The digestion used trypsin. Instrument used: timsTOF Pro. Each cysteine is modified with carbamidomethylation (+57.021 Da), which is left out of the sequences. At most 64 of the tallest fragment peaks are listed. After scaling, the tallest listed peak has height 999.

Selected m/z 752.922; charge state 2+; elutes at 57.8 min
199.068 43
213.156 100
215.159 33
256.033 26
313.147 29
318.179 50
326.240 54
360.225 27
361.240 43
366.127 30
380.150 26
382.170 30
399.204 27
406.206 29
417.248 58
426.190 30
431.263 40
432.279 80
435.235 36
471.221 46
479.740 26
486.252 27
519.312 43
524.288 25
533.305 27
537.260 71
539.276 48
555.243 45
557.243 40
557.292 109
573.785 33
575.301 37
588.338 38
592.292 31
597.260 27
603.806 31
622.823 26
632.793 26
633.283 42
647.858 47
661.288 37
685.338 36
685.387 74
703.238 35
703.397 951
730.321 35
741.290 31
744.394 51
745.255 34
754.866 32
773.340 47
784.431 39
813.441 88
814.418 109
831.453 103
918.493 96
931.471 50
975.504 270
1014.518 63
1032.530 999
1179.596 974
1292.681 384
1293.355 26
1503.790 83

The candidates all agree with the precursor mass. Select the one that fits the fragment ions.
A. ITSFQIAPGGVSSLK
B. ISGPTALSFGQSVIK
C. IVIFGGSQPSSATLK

C: IVIFGGSQPSSATLK.

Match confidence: 99%
Fragment ions: 361.240 [y3], 432.279 [y4], 519.312 [y5], 703.397 [y7], 831.453 [y8], 918.493 [y9], 975.504 [y10], 1032.530 [y11], 1179.596 [y12], 1292.681 [y13], 213.156 [b2], 326.240 [b3], 588.338 [y6-H2O], 685.387 [y7-H2O], 813.441 [y8-H2O], 814.418 [y8-NH3], 479.740 [y10-NH3²⁺], 1014.518 [y11-H2O], 784.431 [b8-H2O], 313.147 [internal SQP], 318.179 [internal IFG], 360.225 [internal VIF], 417.248 [internal VIFG], 557.292 [internal PSSATL]